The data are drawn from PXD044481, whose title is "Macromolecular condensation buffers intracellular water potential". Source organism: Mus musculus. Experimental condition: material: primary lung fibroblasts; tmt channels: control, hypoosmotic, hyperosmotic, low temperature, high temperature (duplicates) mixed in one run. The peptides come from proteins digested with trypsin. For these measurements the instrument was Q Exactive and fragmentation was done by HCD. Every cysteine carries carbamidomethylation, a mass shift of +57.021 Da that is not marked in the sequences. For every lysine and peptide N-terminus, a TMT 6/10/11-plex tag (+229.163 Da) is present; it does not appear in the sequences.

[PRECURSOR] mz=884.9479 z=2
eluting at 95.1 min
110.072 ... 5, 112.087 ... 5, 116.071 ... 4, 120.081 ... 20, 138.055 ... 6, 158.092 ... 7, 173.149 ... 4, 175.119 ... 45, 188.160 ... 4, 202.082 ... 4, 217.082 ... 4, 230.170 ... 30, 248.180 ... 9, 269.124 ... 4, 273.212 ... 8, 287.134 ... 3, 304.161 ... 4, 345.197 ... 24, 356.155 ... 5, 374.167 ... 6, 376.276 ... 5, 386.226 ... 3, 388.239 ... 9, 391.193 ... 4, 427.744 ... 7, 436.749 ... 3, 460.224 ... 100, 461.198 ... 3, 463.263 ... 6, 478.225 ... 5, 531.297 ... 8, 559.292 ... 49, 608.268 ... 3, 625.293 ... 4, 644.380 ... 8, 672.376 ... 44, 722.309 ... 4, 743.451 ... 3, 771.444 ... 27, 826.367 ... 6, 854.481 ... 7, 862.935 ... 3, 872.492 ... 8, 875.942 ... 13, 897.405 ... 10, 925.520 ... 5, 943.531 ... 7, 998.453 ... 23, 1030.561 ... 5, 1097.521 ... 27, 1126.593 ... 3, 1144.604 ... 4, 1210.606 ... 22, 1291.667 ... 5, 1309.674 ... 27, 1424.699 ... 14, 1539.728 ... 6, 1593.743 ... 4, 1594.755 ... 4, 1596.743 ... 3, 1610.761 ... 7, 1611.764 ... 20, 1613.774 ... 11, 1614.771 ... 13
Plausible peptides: {"DDVIVTASNFSSER": "99%"}
Elemental formula: C72[13C]4H122N19[15N]O28
Monoisotopic mass: 1767.8842 Da
Mass error: -1.7 ppm
Bond coverage: 13 of 13
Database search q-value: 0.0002
Protein match: GTP-binding protein 1 (Gtpbp1, O08582)
Neutral mass: 1767.881 Da
Marked peaks: 112.087 immonium R-NH3, 120.081 immonium F, 158.092 y1-NH3, 175.119 y1, 202.082 internal SN, 217.082 internal SE, 230.170 whole tag, 287.134 y2-NH3, 304.161 y2, 345.197 b1, 374.167 y3-NH3, 391.193 y3, 460.224 b2, 461.198 y4-NH3, 478.225 y4, 531.297 a3, 559.292 b3, 608.268 y5-NH3, 625.293 y5, 644.380 a4, 672.376 b4, 722.309 y6-NH3, 743.451 a5, 771.444 b5, 826.367 y7, 854.481 b6-H2O, 872.492 b6, 875.942 p-H2O^2, 897.405 y8, 925.520 b7-H2O, 943.531 b7, 998.453 y9, 1030.561 b8, 1097.521 y10, 1126.593 b9-H2O, 1144.604 b9, 1210.606 y11, 1291.667 b10, 1309.674 y12, 1424.699 y13